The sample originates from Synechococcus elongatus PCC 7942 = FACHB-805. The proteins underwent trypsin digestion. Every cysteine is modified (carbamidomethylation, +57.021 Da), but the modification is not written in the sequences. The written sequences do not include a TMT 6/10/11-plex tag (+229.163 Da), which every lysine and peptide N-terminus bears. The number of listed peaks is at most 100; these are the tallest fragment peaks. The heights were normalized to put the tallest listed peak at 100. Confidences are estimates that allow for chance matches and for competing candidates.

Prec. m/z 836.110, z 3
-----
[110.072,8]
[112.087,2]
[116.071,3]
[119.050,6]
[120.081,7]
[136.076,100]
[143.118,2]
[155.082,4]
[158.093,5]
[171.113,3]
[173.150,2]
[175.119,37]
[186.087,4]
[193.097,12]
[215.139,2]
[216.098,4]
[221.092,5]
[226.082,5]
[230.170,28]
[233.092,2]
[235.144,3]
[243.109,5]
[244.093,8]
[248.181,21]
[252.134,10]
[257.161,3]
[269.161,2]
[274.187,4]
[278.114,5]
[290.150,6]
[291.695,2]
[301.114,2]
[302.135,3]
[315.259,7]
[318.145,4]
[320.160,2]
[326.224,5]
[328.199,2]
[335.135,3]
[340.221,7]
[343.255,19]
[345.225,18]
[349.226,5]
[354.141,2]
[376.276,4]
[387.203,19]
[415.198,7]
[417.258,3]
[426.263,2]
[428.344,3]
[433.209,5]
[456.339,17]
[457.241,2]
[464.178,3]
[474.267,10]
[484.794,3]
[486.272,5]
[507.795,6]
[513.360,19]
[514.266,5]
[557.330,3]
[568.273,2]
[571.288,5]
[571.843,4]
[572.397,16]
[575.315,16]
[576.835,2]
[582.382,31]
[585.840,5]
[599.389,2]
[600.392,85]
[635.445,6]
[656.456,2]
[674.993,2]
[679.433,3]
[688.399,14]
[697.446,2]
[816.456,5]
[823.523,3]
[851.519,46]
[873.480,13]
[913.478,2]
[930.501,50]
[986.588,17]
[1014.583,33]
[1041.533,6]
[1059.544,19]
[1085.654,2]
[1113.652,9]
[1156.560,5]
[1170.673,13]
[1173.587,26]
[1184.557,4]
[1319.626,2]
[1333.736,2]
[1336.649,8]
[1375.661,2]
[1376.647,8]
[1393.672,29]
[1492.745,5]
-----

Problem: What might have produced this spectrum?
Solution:
  LIGSPPGYVGYNEGGQLTEAVR (prob. 99%)

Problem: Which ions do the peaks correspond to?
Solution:
imm Y	136.076
b4	600.392
y9	930.501
b7	851.519
y1	175.119
b8	1014.583
b4-H2O	582.382
y13	1393.672
tag ion	230.170
y11	1173.587
y10	1059.544
b3	513.360
b1	343.255
y3	345.225
a8	986.588
b2	456.339
y5	575.315
a4	572.397
y6	688.399
y8	873.480
b10	1170.673
GY-CO internal	193.097
PPG internal	252.134
y4	474.267
b9	1113.652
y13-NH3	1376.647
NE internal	244.093
y12	1336.649
a1	315.259
PPGY internal	415.198
y10-H2O	1041.533
NE-H2O internal	226.082
YN internal	278.114
GY internal	221.092
y1-NH3	158.093
y7	816.456
PPGYV internal	514.266
y11-NH3	1156.560
y14	1492.745
PPGYVG internal	571.288
GGQ internal	243.109
y2	274.187
PGY internal	318.145
PG internal	155.082
GQ internal	186.087
NE-CO internal	216.098
b5-H2O	679.433
a7	823.523
GYN internal	335.135
GYNE internal	464.178
y2-NH3	257.161
TEA internal	302.135
a2	428.344
IG internal	171.113
b11	1333.736
y3-NH3	328.199
NEG internal	301.114
y4-NH3	457.241
IG-CO internal	143.118
GYV internal	320.160
y13-H2O	1375.661
a9	1085.654
y12-NH3	1319.626
b5	697.446
LT internal	215.139
imm R-NH3	112.087
y9-NH3	913.478

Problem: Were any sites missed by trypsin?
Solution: No missed sites.